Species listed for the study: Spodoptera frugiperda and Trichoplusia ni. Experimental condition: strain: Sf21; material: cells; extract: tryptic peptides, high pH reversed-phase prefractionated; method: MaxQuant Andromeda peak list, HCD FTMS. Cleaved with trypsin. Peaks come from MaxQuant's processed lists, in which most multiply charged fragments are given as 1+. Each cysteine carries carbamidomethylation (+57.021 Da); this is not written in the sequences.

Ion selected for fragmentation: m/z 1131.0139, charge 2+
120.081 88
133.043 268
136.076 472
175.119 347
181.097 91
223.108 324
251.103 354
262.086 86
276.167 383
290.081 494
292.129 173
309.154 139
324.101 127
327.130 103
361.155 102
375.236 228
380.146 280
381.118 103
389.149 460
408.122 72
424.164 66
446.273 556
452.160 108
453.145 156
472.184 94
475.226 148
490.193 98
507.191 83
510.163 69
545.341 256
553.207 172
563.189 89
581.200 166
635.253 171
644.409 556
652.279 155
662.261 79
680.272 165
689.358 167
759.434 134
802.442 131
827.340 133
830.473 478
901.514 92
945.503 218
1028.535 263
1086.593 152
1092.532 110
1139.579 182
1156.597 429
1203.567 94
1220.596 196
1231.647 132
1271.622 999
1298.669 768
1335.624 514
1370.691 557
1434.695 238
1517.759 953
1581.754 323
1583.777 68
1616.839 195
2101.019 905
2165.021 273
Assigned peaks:
120.081 → immonium F
133.043 → immonium C(cam)
136.076 → immonium Y
175.119 → y1+
276.167 → y2+
292.129 → b3+
375.236 → y3+
389.149 → int. CEV
424.164 → a4+
446.273 → y4+
452.160 → b4+
453.145 → int. YCE
510.163 → int. GYCE
545.341 → y5+
553.207 → a5+
563.189 → b5-H2O+
581.200 → b5+
644.409 → y6+
652.279 → a6+
662.261 → b6-H2O+
680.272 → b6+
759.434 → y7+
827.340 → b7+
830.473 → y8+
945.503 → y9+
1028.535 → y10-CH4SO+
1092.532 → y10+
1156.597 → y11-CH4SO+
1203.567 → y11-NH3+
1220.596 → y11+
1271.622 → y12-CH4SO+
1335.624 → y12+
1370.691 → y13-CH4SO+
1434.695 → y13+
1517.759 → y14-CH4SO+
1581.754 → y14+
1616.839 → y15-CH4SO+
Leading candidate: AGYCEVFVDQM[Oxidation]DADVVAVTR
Certainty: very high
Calculated mass: 2260.0140 Da; Mass error: -0.3 ppm; Matched intensity: 65%; Backbone bonds with an ion: 17 of 19; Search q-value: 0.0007